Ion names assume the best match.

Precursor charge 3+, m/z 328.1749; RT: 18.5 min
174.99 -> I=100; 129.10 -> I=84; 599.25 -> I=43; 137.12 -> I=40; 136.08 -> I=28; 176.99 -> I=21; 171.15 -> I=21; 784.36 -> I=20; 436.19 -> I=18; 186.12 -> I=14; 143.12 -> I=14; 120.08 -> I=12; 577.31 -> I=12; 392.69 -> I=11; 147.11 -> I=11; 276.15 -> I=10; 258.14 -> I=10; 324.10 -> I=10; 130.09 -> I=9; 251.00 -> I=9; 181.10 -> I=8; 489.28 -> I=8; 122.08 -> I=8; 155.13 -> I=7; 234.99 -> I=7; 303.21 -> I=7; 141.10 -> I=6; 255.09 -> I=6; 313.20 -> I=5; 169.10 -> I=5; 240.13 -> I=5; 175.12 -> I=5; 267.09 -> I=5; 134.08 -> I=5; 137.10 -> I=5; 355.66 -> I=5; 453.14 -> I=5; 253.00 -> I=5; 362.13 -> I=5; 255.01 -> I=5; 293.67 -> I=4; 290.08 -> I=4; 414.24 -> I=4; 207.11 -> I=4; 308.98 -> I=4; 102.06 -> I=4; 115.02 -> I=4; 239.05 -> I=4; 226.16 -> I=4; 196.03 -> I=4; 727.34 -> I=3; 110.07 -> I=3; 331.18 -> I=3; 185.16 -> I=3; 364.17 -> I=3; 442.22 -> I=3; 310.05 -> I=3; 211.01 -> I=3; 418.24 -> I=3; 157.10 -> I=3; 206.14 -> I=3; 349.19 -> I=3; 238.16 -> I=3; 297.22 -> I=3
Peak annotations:
y1-H2O	129.10
y4	599.25
Imm-Y	136.08
a2	171.15
y6	784.36
y3	436.19
y6^2	392.69
y1	147.11
y2	276.15
y2-H2O	258.14
y1-NH3	130.09
y5-NH3^2	355.66
int YC(+57.02)E	453.14
Imm-E	102.06
y5	727.34
y5^2	364.17
y7^2	442.22
int GKY	349.19
Call: VVGKYC(+57.02)EK
Probability: 0.99
Mods: carbamidomethylation on C6
Formula: C43H71N11O13S
Monoisotopic mass: 981.4954 Da
Share of listed intensity explained: 42%
Backbone bonds with an ion: 7 of 7
Protein: Clathrin heavy chain 1 (CLTC, Q00610)
Position in protein: 904-911
Protein's organism: Homo sapiens
Observed mass: 981.503 Da
Stretches of unproven order: none

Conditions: The biological material was derived from Homo sapiens. Sample details: material: breast tumour tissue (FFPE) spiked with super-SILAC mix. Cleavage enzyme: trypsin. The fragmentation method was HCD.